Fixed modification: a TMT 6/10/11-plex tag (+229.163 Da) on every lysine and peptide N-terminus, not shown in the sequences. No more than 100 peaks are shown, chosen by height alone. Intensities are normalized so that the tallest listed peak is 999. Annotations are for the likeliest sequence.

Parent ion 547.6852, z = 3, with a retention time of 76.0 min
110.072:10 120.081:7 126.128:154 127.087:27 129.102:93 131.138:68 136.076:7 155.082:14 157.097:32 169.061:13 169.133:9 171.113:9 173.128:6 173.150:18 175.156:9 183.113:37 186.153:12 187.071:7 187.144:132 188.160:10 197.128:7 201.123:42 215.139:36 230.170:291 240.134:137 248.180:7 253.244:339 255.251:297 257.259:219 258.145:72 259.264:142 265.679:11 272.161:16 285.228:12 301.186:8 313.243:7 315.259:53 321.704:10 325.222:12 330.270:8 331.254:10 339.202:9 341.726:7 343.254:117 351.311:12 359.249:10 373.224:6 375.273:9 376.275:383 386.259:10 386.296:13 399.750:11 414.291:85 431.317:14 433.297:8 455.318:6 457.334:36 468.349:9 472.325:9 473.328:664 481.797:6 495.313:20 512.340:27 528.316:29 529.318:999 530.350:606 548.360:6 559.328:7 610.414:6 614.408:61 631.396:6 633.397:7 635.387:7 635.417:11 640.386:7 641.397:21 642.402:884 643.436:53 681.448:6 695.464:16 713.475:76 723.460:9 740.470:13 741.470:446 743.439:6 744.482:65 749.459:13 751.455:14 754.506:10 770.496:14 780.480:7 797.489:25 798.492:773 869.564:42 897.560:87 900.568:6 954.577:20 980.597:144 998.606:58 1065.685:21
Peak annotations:
y1 +K 376.275
y2 +P 473.328
y3 +G 530.350
y3++ 265.679
y4 +L 643.436
y5 +T 744.482
y7 +GV 900.568
b1 +L 343.254
b2 +A 414.291
b3 +D 529.318
b4 +L 642.402
b5 +V 741.470
b6 +G 798.492
b7 +V 897.560
b8 +T 998.606
y1-NH3 359.249
y2-H2O 455.318
y3-H2O 512.340
b5-H2O 723.460
b6-H2O 780.480
b8-H2O 980.597
a1 315.259
a2 386.296
a4 614.408
a5 713.475
a6 770.496
a7 869.564
internal-GP-CO 127.087
internal-VG-CO 129.102
internal-GP 155.082
internal-VG 157.097
internal-LG 171.113
internal-VT-CO 173.128
internal-VT-H2O 183.113
internal-AD 187.071
internal-TL-CO 187.144
internal-TL-H2O 197.128
internal-VT 201.123
internal-TL 215.139
internal-GVT-H2O 240.134
internal-GVT 258.145
internal-TLG 272.161
cleaved tag 230.170
reporter ion 126.128
reporter ion 131.138
First choice: LADLVGVTLGPK - high
Elemental formula: C70[13C]8H135N15[15N]2O20; Calculated monoisotopic mass: 1640.0278 Da; Error: +3.6 ppm; Share of listed intensity explained: 81%; Bond coverage: 11 of 11; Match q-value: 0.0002; Residues the ladder does not order: none

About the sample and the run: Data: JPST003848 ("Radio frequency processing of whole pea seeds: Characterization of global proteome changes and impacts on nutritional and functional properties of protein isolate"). The sample material stems from Lathyrus oleraceus subsp. oleraceus. Experimental condition: material: seed protein isolate. Peptides were produced with trypsin as the protease. Mass spectrometer: Q Exactive.